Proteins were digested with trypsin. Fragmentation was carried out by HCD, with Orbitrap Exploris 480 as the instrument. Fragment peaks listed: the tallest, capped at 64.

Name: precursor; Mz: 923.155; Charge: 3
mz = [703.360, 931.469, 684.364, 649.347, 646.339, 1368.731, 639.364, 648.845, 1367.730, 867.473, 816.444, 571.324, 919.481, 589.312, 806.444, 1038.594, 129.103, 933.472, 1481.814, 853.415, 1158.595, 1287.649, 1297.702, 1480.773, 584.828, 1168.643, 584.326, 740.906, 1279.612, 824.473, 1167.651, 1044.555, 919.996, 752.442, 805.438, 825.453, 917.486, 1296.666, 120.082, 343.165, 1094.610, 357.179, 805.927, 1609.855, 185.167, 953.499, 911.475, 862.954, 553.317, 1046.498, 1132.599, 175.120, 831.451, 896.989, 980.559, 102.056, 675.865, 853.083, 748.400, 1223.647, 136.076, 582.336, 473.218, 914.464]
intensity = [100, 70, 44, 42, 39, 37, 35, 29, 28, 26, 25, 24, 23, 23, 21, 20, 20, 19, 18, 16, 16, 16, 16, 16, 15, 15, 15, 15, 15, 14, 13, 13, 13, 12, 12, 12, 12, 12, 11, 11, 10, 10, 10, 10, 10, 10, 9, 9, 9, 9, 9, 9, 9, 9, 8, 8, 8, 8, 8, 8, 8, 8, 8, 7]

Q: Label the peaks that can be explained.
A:
mz,ion
175.120,y1
589.312,y5
646.339,y6
703.360,y7
816.444,y8
931.469,y9
1044.555,y10
1158.595,y11
1287.649,y12
571.324,b5
824.473,b8
1038.594,b10
1167.651,b11
584.326,b11(2+)
1296.666,b12
648.845,b12(2+)
1367.730,b13
684.364,b13(2+)
740.906,b14(2+)
1609.855,b15
805.438,b15(2+)
582.336,y6-64
639.364,y7-64
752.442,y8-64
867.473,y9-64
980.559,y10-64
1223.647,y12-64
553.317,b5-18
806.444,b8-18
675.865,b13-17(2+)
102.056,a1
917.486,parent-17(3+)
343.165,internal NID
357.179,internal IEN
584.828,b11(2+) 13C
649.347,b12(2+) 13C
1368.731,b13 13C

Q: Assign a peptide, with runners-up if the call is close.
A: ETIARPGVTLEEAIENIDIGGPAM[+15.9949]VR
Certainty: almost certain, 99%

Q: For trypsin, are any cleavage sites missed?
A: No, none.

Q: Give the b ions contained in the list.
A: b5, b8, b10, b11, b12, b13, b14 and b15.

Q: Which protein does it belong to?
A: Bifunctional purine biosynthesis protein PurH (purH, A0A6N7ITT0, Desulfofundulus thermobenzoicus), residues 104 to 129; number of other genes with the same peptide: 1.